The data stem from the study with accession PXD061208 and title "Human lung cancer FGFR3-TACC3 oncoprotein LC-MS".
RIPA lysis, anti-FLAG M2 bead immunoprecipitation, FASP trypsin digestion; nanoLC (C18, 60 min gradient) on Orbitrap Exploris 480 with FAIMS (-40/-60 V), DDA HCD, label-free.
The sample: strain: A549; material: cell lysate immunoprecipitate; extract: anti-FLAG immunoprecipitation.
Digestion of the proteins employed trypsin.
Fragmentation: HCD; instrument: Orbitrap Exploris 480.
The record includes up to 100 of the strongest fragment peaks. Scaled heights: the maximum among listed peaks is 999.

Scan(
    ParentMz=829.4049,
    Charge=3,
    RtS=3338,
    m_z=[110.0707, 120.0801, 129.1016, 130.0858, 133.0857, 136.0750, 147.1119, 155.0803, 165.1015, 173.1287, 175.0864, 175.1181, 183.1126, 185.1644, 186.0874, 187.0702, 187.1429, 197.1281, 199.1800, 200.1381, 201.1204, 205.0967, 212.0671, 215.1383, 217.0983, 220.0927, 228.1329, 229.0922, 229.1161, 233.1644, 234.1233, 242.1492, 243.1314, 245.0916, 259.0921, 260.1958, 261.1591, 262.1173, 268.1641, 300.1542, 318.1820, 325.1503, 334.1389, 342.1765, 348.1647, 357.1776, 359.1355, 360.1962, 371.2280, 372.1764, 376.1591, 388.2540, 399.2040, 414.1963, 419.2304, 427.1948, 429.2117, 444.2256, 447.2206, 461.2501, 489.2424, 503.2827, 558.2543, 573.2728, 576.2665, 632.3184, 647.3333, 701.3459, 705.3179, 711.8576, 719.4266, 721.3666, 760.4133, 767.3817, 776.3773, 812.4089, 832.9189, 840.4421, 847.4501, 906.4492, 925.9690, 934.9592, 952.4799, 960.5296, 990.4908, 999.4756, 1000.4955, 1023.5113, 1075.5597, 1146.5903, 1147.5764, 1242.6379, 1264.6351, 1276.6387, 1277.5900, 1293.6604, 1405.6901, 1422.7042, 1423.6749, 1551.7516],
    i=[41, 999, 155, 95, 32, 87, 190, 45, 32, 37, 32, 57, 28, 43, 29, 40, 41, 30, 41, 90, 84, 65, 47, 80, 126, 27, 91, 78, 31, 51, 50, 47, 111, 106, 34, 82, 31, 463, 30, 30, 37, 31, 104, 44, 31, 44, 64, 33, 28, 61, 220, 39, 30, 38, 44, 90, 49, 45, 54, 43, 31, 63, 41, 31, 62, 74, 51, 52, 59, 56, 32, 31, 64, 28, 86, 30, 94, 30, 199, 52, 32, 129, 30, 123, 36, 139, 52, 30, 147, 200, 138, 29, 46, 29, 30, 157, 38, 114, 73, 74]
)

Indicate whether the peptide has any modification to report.
No, there is none to report.

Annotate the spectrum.
147.1119 (y1+ +K) | 260.1958 (y2+ +I) | 388.2540 (y3+ +Q) | 503.2827 (y4+ +D) | 632.3184 (y5+ +E) | 760.4133 (y6+ +K) | 847.4501 (y7+ +S) | 960.5296 (y8+ +I) | 1075.5597 (y9+ +D) | 1146.5903 (y10+ +A) | 1293.6604 (y11+ +F) | 647.3333 (y11++) | 1422.7042 (y12+ +E) | 711.8576 (y12++) | 1551.7516 (y13+ +E) | 776.3773 (y13++) | 832.9189 (y14++ +L) | 906.4492 (y15++ +F) | 934.9592 (y16++ +G) | 999.4756 (y17++ +E) | 262.1173 (b2+ +FN) | 376.1591 (b3+ +N) | 489.2424 (b4+ +L) | 129.1016 (y1-H2O+) | 130.0858 (y1-NH3+) | 371.2280 (y3-NH3+) | 1276.6387 (y11-NH3+) | 1405.6901 (y12-NH3+) | 767.3817 (y13-H2O++) | 925.9690 (y16-H2O++) | 990.4908 (y17-H2O++) | 245.0916 (b2-NH3+) | 359.1355 (b3-NH3+) | 234.1233 (a2+) | 348.1647 (a3+) | 461.2501 (a4+) | 173.1287 (IS-CO internal) | 183.1126 (IS-H2O internal) | 187.0702 (EG internal) | 200.1381 (NL-CO internal) | 201.1204 (IS internal) | 205.0967 (GF internal) | 215.1383 (LE-CO internal) | 228.1329 (NL internal) | 229.0922 (NN internal) | 229.1161 (DI internal) | 233.1644 (FL-CO internal) | 242.1492 (QI internal) | 243.1314 (LE internal) | 259.0921 (EE internal) | 261.1591 (FL internal) | 300.1542 (LEG internal) | 318.1820 (GFL internal) | 334.1389 (EGF internal) | 342.1765 (NNL internal) | 357.1776 (NLE internal) | 372.1764 (LEE internal) | 414.1963 (NLEG internal) | 447.2206 (LEGF internal) | 120.0801 (F immonium)

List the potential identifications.
FNNLEGFLEEFADISKEDQIK (0.99)